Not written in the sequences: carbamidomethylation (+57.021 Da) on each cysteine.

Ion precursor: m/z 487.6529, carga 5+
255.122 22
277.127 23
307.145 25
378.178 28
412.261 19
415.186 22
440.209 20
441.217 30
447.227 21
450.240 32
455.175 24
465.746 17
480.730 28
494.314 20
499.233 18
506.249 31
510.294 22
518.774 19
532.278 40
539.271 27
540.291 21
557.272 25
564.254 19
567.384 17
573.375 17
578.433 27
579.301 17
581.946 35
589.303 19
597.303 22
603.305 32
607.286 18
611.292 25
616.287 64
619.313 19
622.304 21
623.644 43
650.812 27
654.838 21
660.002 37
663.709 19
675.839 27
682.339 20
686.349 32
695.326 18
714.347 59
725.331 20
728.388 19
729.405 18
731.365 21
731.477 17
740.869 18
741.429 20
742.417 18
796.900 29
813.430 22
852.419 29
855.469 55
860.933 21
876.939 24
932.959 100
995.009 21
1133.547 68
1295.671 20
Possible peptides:
* ASLANIGSQIGDRDHATVLHACK	90%
Formula: C101H168N34O34S; Share of listed intensity explained: 31%; Bonds covered: 9 of 22; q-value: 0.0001; Stretches of unproven order: A1-N5, I10-D14, A16-H20, C22-K23
Fragment annotation: 932.96 -> y17++, 1133.55 -> y10-H2O, 660.00 -> y18+++, 686.35 -> b20+++, 450.24 -> y8++, 603.31 -> y16+++, 796.90 -> y14++, 852.42 -> y15-NH3++, 378.18 -> y3, 307.15 -> y2, 611.29 -> y5-NH3, 860.93 -> y15++, 622.30 -> y17+++, 731.37 -> y13-H2O++, 440.21 -> b5-NH3, 518.77 -> y9++

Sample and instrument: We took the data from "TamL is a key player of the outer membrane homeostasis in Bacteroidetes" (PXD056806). Source organism: Flavobacterium johnsoniae. Conditions of this sample: medium: CYE medium. Cleaved with trypsin. These spectra were measured on timsTOF Pro.